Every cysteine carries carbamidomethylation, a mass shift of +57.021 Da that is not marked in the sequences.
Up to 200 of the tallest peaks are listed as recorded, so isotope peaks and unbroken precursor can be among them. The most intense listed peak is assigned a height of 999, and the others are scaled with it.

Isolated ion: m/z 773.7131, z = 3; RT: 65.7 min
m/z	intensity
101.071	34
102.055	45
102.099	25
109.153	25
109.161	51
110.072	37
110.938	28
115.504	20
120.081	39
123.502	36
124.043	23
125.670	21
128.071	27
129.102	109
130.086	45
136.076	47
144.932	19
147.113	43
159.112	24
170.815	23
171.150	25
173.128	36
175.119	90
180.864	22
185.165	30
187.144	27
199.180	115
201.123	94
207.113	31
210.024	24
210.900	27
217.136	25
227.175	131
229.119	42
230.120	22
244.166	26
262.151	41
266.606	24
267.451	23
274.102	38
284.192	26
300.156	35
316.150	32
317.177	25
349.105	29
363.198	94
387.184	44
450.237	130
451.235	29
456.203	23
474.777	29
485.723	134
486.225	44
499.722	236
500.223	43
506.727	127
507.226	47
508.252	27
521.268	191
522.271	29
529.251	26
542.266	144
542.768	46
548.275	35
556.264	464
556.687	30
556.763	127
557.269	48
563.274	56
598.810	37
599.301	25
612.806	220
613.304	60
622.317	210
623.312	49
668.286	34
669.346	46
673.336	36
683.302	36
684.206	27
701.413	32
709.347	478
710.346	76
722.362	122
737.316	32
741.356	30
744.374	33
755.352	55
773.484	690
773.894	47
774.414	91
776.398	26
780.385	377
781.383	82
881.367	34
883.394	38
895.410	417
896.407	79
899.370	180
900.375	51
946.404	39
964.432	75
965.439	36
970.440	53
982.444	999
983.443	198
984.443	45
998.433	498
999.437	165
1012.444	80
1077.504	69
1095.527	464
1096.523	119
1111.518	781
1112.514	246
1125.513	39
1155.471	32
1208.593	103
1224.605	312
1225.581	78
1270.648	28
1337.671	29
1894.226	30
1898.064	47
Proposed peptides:
1. VEAAHCSSGVLILSDASTASTSR: secure
PTMs: only the fixed ones | Elemental formula: C94H159N29O37S | Calculated mass: 2318.1172 Da | Precursor error: +0.1 ppm | Bonds covered: 17 of 22 | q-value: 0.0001 | From protein: Nucleoporin Nup133/Nup155-like N-terminal domain-containing protein (AXG93_4031s1120, A0A176WFD6) | Position in protein: 416-438 | Species: Marchantia polymorpha
Ion assignments:
175.119  y1 +R
262.151  y2 +S
363.198  y3 +T
521.268  y5 +AS
622.317  y6 +T
709.347  y7 +S
780.385  y8 +A
895.410  y9 +D
982.444  y10 +S
1095.527  y11 +L
229.119  b2 +VE
300.156  b3 +A
508.252  b5 +AH
668.286  b6 +C
899.370  b9 +SSG
998.433  b10 +V
499.722  b10^2
1111.518  b11 +L
556.264  b11^2
1224.605  b12 +I
612.806  b12^2
669.346  b13^2 +L
964.432  y10-18
201.123  a2
970.440  a10
199.180  internal LI-28
227.175  internal LI
274.102  internal SDA
316.150  internal LSD
387.184  internal LSDA
102.055  imm E
110.072  imm H
500.223  b10^2 13C
522.271  y5 13C
556.763  b11^2 13C
557.269  b11^2 13C2
613.304  b12^2 13C
710.346  y7 13C
781.383  y8 13C
896.407  y9 13C
900.375  b9 13C
965.439  y10-18 13C
983.443  y10 13C
984.443  y10 13C2
999.437  b10 13C
1096.523  y11 13C
1112.514  b11 13C

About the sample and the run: Origin (species): Marchantia polymorpha. Sample conditions: run type: fraction series; material: thallus with rhizoids; pooled conditions: Tak-1, Tak-2, Mpfer-1, Mpmri-1; extract: strong cation exchange fractionation; fraction: SCX fraction 7. Digestion: trypsin. Instrument = Q Exactive Plus; fragmentation = HCD.